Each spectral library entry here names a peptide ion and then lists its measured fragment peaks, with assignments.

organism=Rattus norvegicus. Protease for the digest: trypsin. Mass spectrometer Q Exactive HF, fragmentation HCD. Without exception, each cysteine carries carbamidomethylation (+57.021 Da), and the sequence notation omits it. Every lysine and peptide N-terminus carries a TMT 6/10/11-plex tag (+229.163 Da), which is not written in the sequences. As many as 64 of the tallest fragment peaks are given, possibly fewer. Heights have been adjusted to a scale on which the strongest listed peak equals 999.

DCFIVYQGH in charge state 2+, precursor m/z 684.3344
100.112,148;
101.072,116 imm(Q);
110.072,765 imm(H);
120.081,152 imm(F);
136.076,398 imm(Y);
156.077,621 y1+;
158.093,88;
175.119,412;
195.088,95 y2-H2O+;
213.099,436 y2+;
216.770,124;
230.171,960 whole tag;
248.182,300;
317.201,85 a1+;
322.188,137;
324.129,113 y3-NH3+;
329.240,134;
331.218,105;
338.183,233;
359.029,135;
376.276,461;
444.304,165;
473.723,126;
477.325,101;
487.720,142;
505.228,84 b2+;
532.209,301;
584.400,134;
628.394,95;
635.863,793;
643.871,139;
644.372,154;
652.295,243 b3+;
662.702,96;
663.036,906;
663.375,999;
663.703,323;
664.394,100;
674.874,125;
675.855,84;
702.411,106;
737.390,97 a4+;
765.382,462 b4+;
776.480,117;
803.455,99;
819.399,81;
864.450,464 b5+;
878.422,85;
879.443,94;
907.454,91;
909.427,127;
915.478,88;
915.990,124;
1027.514,171 b6+;
1029.545,99;
1038.496,84;
1063.400,145;
1155.570,92 b7+;
1208.620,131;
1209.621,259;
1211.637,317;
1212.622,284;
1213.650,149;
1214.675,106
Reliability: secure

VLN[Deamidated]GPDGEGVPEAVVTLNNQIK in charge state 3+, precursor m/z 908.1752
136.078,85;
183.150,42;
211.144,31;
216.983,23;
227.103,45;
230.171,60 whole tag;
233.129,133;
261.124,109;
298.140,103;
339.203,66;
369.220,22;
376.276,256 y1+;
390.166,199;
397.208,58;
414.282,115;
447.188,145;
463.818,22;
489.360,196 y2+;
490.195,35;
504.210,27;
519.235,38;
532.279,44;
557.351,78 b3+;
567.743,24;
575.289,26;
576.256,60;
600.394,28 y3-NH3+;
617.419,152 y3+;
624.784,99;
629.295,29;
662.321,159;
683.808,24;
697.803,25;
730.501,35;
731.471,37 y4+;
762.329,28;
770.835,24;
790.836,30;
799.348,33;
826.593,28;
827.557,999;
845.507,71 y5+;
874.401,175;
926.627,92;
958.593,27 y6+;
979.530,29;
1013.661,217;
1037.465,172;
1059.640,50 y7+;
1069.541,61 b9+;
1123.514,32;
1133.499,25;
1134.483,56;
1140.607,28 a10+;
1150.517,25;
1151.507,666;
1158.712,30 y8+;
1168.608,164 b10+;
1183.762,86;
1312.809,29;
1411.626,31;
1540.663,22;
1554.911,22 y12+;
1597.695,30
Reliability: probable

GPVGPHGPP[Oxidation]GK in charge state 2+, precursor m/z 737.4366
107.968,151;
110.072,74 imm(H);
138.055,137;
155.127,57;
173.149,58;
175.120,93;
175.157,78;
230.171,706 whole tag;
248.181,259;
287.192,222 b1+;
304.275,75;
304.316,93;
345.198,82;
376.276,130 y1+;
409.854,56;
409.930,54;
433.300,86 y2+;
455.319,239 a3+;
471.374,59;
483.313,413 b3+;
484.323,83;
486.267,67;
489.284,50;
496.281,52 y8++;
540.336,484 b4+;
545.282,58 internal PVGPHG;
546.347,174 y3+;
594.340,354 y10++;
622.850,58;
643.400,999 y4+;
651.368,63;
658.877,121;
660.376,128;
673.402,64;
674.344,177;
693.300,73;
700.420,935 y5+;
705.390,52;
705.888,382;
715.884,59;
727.895,67;
728.428,174 precursor-H2O++;
728.917,88 precursor-NH3++;
731.367,55;
746.458,180 a6+;
774.445,569 b6+;
802.461,64;
803.476,108 a7+;
831.470,657 b7+;
837.482,133 y6+;
924.941,58;
928.532,67 b8+;
934.527,323 y7+;
972.013,57;
991.551,359 y8+;
1026.483,75;
1031.914,51;
1116.598,61;
1187.670,105 y10+;
1244.694,134;
1299.694,81;
1315.740,229;
1316.735,549;
1319.750,467
Reliability: probable